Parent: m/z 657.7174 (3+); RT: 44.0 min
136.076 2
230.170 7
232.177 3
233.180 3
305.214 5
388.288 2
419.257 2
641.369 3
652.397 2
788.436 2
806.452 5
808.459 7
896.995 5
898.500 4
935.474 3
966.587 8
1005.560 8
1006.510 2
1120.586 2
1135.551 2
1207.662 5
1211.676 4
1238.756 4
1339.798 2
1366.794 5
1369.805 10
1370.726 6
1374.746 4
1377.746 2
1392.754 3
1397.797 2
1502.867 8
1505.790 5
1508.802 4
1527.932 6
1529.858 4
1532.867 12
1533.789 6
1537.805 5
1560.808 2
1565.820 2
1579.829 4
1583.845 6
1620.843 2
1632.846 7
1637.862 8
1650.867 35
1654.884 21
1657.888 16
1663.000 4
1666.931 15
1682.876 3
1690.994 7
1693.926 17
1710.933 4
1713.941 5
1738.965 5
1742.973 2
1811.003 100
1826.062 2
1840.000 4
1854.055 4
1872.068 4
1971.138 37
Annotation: y5 1005.560, y6 +D 1120.586, b1 +(tmtpro)-N 419.257, b3 +K(tmtpro)D 966.587, b5 +K(tmtpro)E 1527.932, b6 +Y 1690.994, b7 +Y 1854.055, a6 1663.000, a7 1826.062, precursor 1971.138, imm(Y) 136.076, cleaved tag 305.214
Assignment: (tmtpro)-NK(tmtpro)DK(tmtpro)EYYV
Reliability: 0.90
Alternative assignments: -
Modifications: a TMTpro tag on the N-terminus, a TMTpro tag on K2 and a TMTpro tag on K4; Formula: C72[13C]21H146N14[15N]6O25; Precursor error: +0.5 ppm; Explained intensity: 18%; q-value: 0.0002; Observed mass: 1970.130 Da; Order not fixed by the main ion series: K4-E5

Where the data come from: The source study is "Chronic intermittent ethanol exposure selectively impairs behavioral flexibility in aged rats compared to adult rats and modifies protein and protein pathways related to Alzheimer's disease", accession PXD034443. The sample is from Rattus norvegicus. Experimental condition: material: hippocampus; time: aged (70 weeks old at start); tmt mix: ethanol gavage and water gavage rats; fraction: 8. enzyme=trypsin. MS/MS acquired on Q Exactive HF.